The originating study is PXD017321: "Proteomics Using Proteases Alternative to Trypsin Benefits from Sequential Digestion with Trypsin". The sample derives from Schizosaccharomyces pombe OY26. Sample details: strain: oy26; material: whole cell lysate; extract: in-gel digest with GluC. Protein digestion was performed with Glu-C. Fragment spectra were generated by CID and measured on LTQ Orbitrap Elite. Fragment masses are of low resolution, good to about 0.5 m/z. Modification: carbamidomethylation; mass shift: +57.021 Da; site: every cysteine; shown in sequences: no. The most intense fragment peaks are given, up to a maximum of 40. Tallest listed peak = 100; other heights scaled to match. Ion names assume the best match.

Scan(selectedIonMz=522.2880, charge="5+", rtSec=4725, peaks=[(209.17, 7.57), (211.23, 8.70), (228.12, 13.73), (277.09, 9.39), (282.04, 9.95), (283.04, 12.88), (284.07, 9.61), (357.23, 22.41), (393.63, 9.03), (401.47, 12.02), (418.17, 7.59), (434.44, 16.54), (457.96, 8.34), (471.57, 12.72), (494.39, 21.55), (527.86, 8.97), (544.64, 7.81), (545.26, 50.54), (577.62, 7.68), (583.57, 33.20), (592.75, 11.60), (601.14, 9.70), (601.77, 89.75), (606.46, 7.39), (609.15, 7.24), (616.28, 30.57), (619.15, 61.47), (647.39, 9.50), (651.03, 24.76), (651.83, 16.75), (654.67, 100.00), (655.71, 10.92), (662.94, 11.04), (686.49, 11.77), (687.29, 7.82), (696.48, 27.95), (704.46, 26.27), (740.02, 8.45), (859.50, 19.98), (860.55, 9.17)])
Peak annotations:
- 209.17: b2+
- 494.39: y8++ or a5+
- 545.26: y9++
- 583.57: b11++
- 601.77: y10++
- 619.15: b12++ or b6+
- 651.03: y11++
- 654.67: b13++
- 686.49: y12++
- 859.50: y7+
- 860.55: y7+ 13C
Assignment: HAALEPRYLGGAAVITKSFARIHE, 90%
Mods: none
Intensity explained: 54%
Bond coverage: 7 of 23
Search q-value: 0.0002
Protein match: Aconitate hydratase, mitochondrial (SPAC24C9.06c, O13966)
Protein's organism: Schizosaccharomyces pombe
Measured neutral mass: 2606.404 Da